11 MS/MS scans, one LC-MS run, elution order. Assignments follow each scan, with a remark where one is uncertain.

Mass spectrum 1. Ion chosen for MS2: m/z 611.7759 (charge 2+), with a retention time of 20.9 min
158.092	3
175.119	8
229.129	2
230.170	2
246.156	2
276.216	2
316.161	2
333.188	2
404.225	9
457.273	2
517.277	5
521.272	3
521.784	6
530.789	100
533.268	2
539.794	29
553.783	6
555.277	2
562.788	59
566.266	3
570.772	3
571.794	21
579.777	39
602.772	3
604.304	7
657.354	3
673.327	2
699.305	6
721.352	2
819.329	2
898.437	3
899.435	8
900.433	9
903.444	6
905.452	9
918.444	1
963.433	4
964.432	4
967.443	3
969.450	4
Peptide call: [TMTpro]-M[Oxidation]S[Phospho]AEASAR
Estimated confidence: 99%
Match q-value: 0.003
Taxon: Homo sapiens
Fragment annotation:
y1 175.119
y2 246.156
y3 333.188
y4 404.225
y5 533.268
y6 604.304
b4 819.329
y1-NH3 158.092
y2-NH3 229.129
y3-NH3 316.161
y7-H3PO4 673.327
b2-H3PO4 521.272
b4-H3PO4 721.352
precursor-H3PO4 2+ 562.788
precursor-CH4SO 2+ 579.777
precursor-H2O 2+ 602.772

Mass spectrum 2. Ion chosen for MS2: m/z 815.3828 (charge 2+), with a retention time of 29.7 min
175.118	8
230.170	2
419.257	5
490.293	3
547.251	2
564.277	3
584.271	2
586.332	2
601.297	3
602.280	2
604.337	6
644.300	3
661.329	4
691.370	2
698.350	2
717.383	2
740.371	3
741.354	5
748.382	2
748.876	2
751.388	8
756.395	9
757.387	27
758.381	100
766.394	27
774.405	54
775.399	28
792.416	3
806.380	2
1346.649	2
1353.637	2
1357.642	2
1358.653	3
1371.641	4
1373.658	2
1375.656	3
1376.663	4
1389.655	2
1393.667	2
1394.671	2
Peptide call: [TMTpro]-NANST[Phospho]PPPYER
Estimated confidence: 98%
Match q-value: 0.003
Taxon: Homo sapiens
Fragment annotation:
y1 175.118
y4 564.277
y5 661.329
y6 758.381
b1 419.257
b2 490.293
b3 604.337
b4 691.370
y4-NH3 547.251
y5-NH3 644.300
y6-H2O 740.371
y6-NH3 741.354
b3-H2O 586.332
b5-H3PO4 774.405
precursor-H3PO4 2+ 766.394
precursor-H2O 2+ 806.380
int. PPPYE 584.271

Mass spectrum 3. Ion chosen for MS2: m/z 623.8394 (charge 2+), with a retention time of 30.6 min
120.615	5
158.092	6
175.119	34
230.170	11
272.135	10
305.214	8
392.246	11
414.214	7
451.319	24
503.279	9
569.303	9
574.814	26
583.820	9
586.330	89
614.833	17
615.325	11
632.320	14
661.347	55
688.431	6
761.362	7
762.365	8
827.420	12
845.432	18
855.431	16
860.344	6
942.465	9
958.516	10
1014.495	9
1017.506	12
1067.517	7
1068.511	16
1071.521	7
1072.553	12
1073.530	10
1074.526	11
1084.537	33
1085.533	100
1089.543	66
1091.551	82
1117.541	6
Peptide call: [TMTpro]-SAS[Dehydrated]EPSLNR
Estimated confidence: 80%
Next best: [TMTpro]-SASE[Dehydrated]PSLNR (prob. 5%)
Taxon: Homo sapiens
Fragment annotation (first sequence):
y1 175.119
y5 586.330
y8 855.431
b1 392.246
b4 661.347
b6 845.432
b7 958.516
b8 1072.553
y1-NH3 158.092
y2-NH3 272.135
y5-NH3 569.303
b6-H2O 827.420
precursor-H2O 2+ 614.833
precursor-NH3 2+ 615.325
intact tag 305.214

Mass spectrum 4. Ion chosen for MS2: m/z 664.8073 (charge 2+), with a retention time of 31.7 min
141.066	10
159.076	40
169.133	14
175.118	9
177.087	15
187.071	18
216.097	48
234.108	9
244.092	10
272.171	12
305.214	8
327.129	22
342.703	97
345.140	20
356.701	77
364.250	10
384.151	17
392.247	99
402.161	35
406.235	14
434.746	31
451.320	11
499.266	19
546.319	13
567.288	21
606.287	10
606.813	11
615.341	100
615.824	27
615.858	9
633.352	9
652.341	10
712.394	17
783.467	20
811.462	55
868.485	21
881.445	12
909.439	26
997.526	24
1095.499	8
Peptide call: [TMTpro]-SPGS[Phospho]PVGEGTG
Estimated confidence: 99%
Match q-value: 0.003
Taxon: Homo sapiens
Fragment annotation:
y2 177.087
y3 234.108
b1 392.247
b3 546.319
b6 909.439
b8 1095.499
y2-H2O 159.076
y3-H2O 216.097
y4-H2O 345.140
y5-H2O 402.161
b4-H3PO4 615.341
b5-H3PO4 712.394
b6-H3PO4 811.462
b7-H3PO4 868.485
b8-H3PO4 997.526
a1 364.250
a6 881.445
int. GE 187.071
int. GEG 244.092
intact tag 305.214

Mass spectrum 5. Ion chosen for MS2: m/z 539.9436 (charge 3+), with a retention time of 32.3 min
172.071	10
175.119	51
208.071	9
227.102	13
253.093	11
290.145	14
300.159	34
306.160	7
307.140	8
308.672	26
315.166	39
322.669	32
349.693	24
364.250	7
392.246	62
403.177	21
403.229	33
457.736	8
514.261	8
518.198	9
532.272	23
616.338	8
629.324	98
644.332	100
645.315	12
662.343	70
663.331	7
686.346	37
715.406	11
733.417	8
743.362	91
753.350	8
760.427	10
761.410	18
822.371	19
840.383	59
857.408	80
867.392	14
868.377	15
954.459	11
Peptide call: [TMTpro]-SS[Dehydrated]SNVNGGPELDR
Estimated confidence: 45%
Next best: [TMTpro]-SSS[Dehydrated]NVNGGPELDR (prob. 45%)
Taxon: Homo sapiens
Fragment annotation (first sequence):
y1 175.119
y2 290.145
y3 403.229
y4 532.272
y5 629.324
y5 2+ 315.166
y6 686.346
y7 743.362
y8 857.408
b1 392.246
b4 662.343
b5 761.410
y4-H2O 514.261
y5-H2O 2+ 306.160
y8-NH3 840.383
b4-H2O 644.332
b4-NH3 645.315
a1 364.250
a5 733.417
int. NG 172.071
int. PE 227.102

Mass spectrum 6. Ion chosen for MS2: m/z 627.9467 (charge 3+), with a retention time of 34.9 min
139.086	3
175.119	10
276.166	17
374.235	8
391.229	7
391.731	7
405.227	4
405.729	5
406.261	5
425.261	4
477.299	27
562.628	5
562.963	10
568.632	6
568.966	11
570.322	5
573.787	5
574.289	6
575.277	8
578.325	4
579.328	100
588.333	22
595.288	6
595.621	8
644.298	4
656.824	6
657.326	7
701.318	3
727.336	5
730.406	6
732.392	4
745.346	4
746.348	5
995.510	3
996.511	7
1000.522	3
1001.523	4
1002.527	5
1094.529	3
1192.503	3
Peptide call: [TMTpro]-TAPSS[Phospho]PLTS[Phospho]PSDTR picked at isotope +1
Estimated confidence: 70%
Next best: [TMTpro]-TAPS[Phospho]SPLTS[Phospho]PSDTR picked at isotope +1 (prob. 15%)
Taxon: Homo sapiens
Fragment annotation (first sequence):
y1 175.119
y2 276.166
y5 575.277
b1 406.261
b2 477.299
y6-H3PO4 644.298
y7-H3PO4 745.346
b5-H3PO4 730.406
y7-H3PO4 iso1 746.348

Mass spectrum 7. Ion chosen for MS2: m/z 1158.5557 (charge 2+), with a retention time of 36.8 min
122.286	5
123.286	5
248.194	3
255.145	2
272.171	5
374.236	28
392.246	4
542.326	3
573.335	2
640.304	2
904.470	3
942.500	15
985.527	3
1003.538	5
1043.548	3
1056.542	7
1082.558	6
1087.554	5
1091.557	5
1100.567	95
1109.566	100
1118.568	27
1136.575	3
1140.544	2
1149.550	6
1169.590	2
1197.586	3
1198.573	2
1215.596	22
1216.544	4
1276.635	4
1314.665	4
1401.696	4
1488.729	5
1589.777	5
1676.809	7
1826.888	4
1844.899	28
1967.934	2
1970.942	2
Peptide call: [TMTpro]-SPAS[Phospho]TSSVN[Deamidated]GTPGSQLSTPR
Estimated confidence: 90%
Taxon: Homo sapiens
Fragment annotation:
y2 272.171
y5 573.335
y9 942.500
y10 1043.548
y11 1100.567
y12 1215.596
y13 1314.665
y14 1401.696
y15 1488.729
y16 1589.777
b1 392.246
b9 1216.544
y2-NH3 255.145
y11-H2O 1082.558
y12-H2O 1197.586
y12-NH3 1198.573
y19-H3PO4 1826.888
b3-H2O 542.326
b7-H3PO4 904.470
b8-H3PO4 1003.538
b9-H3PO4 1118.568
b11-H3PO4 1276.635
precursor-H3PO4 2+ 1109.566
precursor-H2O 2+ 1149.550

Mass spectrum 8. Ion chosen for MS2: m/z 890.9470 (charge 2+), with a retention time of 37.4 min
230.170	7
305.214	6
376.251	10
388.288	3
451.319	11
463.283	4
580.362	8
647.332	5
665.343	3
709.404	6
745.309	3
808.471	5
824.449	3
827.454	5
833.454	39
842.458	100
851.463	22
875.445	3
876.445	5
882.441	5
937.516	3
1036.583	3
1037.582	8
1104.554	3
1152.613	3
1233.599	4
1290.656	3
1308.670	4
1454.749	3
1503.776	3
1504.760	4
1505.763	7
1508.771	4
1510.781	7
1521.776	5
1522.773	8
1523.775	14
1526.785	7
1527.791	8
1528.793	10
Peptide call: [TMTpro]-ASS[Phospho]DVEVEEK[TMTpro]
Estimated confidence: 98%
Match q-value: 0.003
Taxon: Homo sapiens
Fragment annotation:
y1 451.319
y2 580.362
y3 709.404
y4 808.471
y5 937.516
y6 1036.583
b1 376.251
b2 463.283
b4 745.309
b4-H3PO4 647.332
b6-H3PO4 875.445
intact tag 305.214

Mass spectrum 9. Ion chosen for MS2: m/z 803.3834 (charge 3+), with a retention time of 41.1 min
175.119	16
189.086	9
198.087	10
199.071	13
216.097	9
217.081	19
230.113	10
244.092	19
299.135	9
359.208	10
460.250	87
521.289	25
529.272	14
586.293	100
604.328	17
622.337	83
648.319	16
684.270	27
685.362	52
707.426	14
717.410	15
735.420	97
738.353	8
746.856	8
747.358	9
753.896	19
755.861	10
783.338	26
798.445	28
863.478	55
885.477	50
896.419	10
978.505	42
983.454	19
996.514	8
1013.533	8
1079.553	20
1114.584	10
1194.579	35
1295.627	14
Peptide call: [TMTpro]-SETIQDTDTQSLVGS[Phospho]PSTR picked at isotope +2
Estimated confidence: 98%
Taxon: Homo sapiens
Fragment annotation:
y1 175.119
y4 460.250
y6 684.270
y7 783.338
y8 896.419
y9 983.454
b2 521.289
b3 622.337
b4 735.420
b5 863.478
b6 978.505
b7 1079.553
b8 1194.579
b9 1295.627
y5-H3PO4 529.272
y6-H3PO4 586.293
y7-H3PO4 685.362
y8-H3PO4 798.445
y9-H3PO4 885.477
y10-H3PO4 1013.533
y11-H3PO4 1114.584
b3-H2O 604.328
b4-H2O 717.410
a4 707.426
int. ST 189.086
int. QS-H2O 198.087
int. DT-H2O 199.071
int. QS 216.097
int. DT 217.081
int. TQ 230.113
int. QD 244.092

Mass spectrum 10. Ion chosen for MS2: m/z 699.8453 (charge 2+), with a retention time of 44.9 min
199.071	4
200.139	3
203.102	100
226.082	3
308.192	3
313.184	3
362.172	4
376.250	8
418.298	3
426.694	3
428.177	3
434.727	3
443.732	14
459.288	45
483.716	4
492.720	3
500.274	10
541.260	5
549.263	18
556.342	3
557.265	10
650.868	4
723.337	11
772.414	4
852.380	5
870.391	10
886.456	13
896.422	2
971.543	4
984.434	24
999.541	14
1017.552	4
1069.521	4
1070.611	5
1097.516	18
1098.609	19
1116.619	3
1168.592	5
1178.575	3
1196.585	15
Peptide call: [TMTpro]-AT[Phospho]PSENLVPS
Estimated confidence: 99%
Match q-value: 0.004
Taxon: Homo sapiens
Fragment annotation:
y2 203.102
b1 376.250
b2 557.265
b5 870.391
b6 984.434
b7 1097.516
b8 1196.585
b2-H3PO4 459.288
b3-H3PO4 556.342
b4-H2O 723.337
b5-H3PO4 772.414
b5-H2O 852.380
b6-H3PO4 886.456
b7-H3PO4 999.541
b8-H3PO4 1098.609
b8-H2O 1178.575
a7 1069.521
a8 1168.592
int. PSEN 428.177
int. PSENL 541.260

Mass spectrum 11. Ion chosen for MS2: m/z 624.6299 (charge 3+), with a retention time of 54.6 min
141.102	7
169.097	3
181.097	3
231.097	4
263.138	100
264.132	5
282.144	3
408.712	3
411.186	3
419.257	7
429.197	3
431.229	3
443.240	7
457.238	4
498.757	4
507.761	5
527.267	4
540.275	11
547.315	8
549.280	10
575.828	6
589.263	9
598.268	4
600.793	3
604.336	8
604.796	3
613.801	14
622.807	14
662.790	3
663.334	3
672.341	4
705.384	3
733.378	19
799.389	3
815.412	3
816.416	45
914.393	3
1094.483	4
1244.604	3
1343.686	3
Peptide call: [TMTpro]-NQGET[Phospho]PTTEVPAPF
Estimated confidence: 99%
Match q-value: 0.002
Taxon: Homo sapiens
Fragment annotation:
y2 263.138
y4 431.229
b1 419.257
b2 547.315
b3 604.336
b4 733.378
b5 914.393
b5-H3PO4 816.416
b7-H2O 1094.483
b9-H3PO4 1244.604
b10-H3PO4 1343.686
a4 705.384
int. PA-CO 141.102
int. PA 169.097
int. TE 231.097
int. PTTE 429.197

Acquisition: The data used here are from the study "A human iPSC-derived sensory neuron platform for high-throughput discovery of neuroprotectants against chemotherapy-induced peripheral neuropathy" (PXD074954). Sample from Homo sapiens. The study builds a human iPSC-derived sensory neuron model of paclitaxel-induced axon degeneration and screens kinase inhibitors for neuroprotection, identifying STE20 kinases (MAP4K4, MINK1, TNIK) as targets. This dataset holds the 24 high-pH reversed-phase fractions of one TMTpro 18plex phosphoproteome multiplex, in which the compared conditions are mixed within each run. Experimental condition: run type: fraction series; extract: Fe-NTA phosphopeptide enrichment; fraction: 7. The proteins underwent trypsin digestion. Fragmentation: HCD; instrument: Orbitrap Ascend.